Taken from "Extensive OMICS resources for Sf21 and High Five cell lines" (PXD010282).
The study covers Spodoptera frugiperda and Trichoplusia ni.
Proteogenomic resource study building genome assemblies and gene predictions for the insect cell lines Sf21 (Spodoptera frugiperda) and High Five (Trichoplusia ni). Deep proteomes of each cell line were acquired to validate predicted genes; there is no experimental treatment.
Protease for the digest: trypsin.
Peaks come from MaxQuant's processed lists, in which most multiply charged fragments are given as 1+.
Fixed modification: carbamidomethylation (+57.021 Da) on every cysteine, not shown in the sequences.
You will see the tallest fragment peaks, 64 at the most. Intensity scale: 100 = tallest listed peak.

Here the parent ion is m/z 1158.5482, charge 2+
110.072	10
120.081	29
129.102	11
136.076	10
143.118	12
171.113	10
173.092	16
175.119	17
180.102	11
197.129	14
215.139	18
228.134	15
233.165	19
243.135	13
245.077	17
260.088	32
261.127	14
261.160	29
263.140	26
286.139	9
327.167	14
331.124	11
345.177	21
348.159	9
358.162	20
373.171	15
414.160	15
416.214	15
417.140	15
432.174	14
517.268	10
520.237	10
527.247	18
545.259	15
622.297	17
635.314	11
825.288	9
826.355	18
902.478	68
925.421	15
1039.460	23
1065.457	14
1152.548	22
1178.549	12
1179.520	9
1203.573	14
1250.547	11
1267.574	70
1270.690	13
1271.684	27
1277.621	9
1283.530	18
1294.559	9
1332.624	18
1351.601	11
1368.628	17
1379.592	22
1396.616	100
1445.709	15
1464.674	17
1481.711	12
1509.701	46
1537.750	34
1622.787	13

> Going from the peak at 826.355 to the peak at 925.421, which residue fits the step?
The residue mass of valine (V) is 99.068, which matches the gap of 99.066.

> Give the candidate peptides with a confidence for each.
IENHQGM[Oxidation]VNLDEIITASDGIM 0.99

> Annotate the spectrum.
m/z 110.072: H immonium
m/z 143.118: internal-GI-CO
m/z 171.113: internal-GI
m/z 173.092: internal-TA
m/z 215.139: a2
m/z 228.134: internal-NL
m/z 243.135: b2
m/z 245.077: internal-DE
m/z 260.088: internal-SDG
m/z 263.140: y2
m/z 286.139: internal-DGI
m/z 331.124: internal-ASDG
m/z 358.162: internal-LDE
m/z 373.171: internal-SDGI
m/z 622.297: b5
m/z 826.355: b7
m/z 925.421: b8
m/z 1039.460: b9
m/z 1152.548: b10
m/z 1203.573: b11-CH4SO
m/z 1250.547: b11-NH3
m/z 1267.574: b11
m/z 1277.621: y12
m/z 1332.624: b12-CH4SO
m/z 1368.628: a12
m/z 1379.592: b12-NH3
m/z 1396.616: b12
m/z 1445.709: b13-CH4SO
m/z 1481.711: a13
m/z 1509.701: b13
m/z 1622.787: b14

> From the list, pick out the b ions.
b2, b5, b7, b8, b9, b10, b11, b12, b13 and b14.